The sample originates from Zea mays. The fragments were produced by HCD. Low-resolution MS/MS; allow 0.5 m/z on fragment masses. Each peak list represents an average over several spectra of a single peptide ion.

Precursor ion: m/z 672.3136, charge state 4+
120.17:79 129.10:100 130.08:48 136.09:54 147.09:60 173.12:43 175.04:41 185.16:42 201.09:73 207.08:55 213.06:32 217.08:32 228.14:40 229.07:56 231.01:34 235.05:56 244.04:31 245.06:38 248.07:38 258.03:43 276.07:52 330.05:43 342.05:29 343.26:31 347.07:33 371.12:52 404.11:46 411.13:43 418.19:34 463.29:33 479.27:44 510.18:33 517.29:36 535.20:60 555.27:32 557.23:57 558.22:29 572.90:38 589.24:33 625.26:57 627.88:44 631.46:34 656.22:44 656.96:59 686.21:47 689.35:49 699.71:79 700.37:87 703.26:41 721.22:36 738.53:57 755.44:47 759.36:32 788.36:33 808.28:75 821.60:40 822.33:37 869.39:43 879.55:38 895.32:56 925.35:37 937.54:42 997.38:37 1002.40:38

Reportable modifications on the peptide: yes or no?
No, nothing to report.

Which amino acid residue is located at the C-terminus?
Lysine (K).

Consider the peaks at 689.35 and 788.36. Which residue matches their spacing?
They sit 99.01 apart, and that matches valine (V) (residue mass 99.07).

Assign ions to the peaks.
147.09	y1 +K
276.07	y2 +E
689.35	y6
788.36	y7 +V
925.35	y8 +H
656.22	y12++
699.71	y13++ +S
822.33	y15++ +DE
879.55	y16++ +D
371.12	b3 +KIE
557.23	b5 +AD
686.21	b6 +E
343.26	a3

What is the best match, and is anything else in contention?
KIEADEQDDDESGSLEHVSQVVEK (99%)

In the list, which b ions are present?
b3, b5 and b6.